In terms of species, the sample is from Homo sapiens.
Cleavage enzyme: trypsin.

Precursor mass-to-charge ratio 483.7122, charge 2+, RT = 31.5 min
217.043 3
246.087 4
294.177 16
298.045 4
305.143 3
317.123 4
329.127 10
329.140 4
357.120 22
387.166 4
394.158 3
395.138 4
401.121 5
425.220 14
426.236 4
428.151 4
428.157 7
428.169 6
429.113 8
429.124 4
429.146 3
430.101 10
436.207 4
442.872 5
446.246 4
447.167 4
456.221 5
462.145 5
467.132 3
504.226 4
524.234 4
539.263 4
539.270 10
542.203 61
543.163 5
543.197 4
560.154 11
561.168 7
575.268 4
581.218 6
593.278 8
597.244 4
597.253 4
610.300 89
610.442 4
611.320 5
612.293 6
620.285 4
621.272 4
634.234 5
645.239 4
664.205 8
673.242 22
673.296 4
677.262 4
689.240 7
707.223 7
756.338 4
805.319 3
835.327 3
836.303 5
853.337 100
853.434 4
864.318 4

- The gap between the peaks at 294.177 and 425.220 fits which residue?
  gap=131.043; residue=methionine (M); residue mass=131.040

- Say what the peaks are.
  294.177: y2 | 425.220: y3 | 539.263: y4 | 610.300: y5 | 853.337: y6 | 357.120: b2 | 428.157: b3 | 542.203: b4 | 673.242: b5 | 593.278: y5-NH3 | 836.303: y6-NH3 | 329.127: a2 | 429.113: int. Y[Phospho]AN | 560.154: int. Y[Phospho]ANM

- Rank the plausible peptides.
  IY[Phospho]ANMFK, probability 99%

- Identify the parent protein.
  Peptidyl-prolyl cis-trans isomerase FKBP5 (FKBP5, Q13451), residues 408 to 414.

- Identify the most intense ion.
  The ion y6 gives the peak at m/z 853.337; it corresponds to the last 6 residues (YANMFK), charge 1+.

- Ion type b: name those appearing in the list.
  b2, b3, b4 and b5.

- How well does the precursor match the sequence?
  Expected m/z 483.7114; deviation +1.7 ppm.